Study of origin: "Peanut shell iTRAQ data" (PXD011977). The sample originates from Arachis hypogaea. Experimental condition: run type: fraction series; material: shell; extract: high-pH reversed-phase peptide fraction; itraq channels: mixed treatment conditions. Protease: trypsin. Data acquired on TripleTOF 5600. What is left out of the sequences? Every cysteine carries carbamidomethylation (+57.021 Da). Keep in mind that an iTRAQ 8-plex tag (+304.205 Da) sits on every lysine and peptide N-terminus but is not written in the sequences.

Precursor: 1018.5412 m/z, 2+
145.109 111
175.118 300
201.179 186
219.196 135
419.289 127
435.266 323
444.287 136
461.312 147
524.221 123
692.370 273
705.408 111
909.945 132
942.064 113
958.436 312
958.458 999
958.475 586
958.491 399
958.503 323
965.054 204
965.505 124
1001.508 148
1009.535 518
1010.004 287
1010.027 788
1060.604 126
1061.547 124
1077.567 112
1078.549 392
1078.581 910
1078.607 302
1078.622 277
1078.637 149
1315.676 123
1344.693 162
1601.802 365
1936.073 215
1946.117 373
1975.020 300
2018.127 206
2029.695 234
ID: RFNLAGN(+0.98)HEQEFLR
Confidence in the match: 0.60
Other candidates: none
Explained peaks: 175.118 [y_1], 435.266 [y_3], 461.312 [b_1], 692.370 [y_5], 705.408 [b_3-NH3], 958.475 [y_7], 1009.535 [p-H2O^2], 1010.027 [p-NH3^2], 1078.607 [b_7], 1344.693 [b_9], 1601.802 [b_11]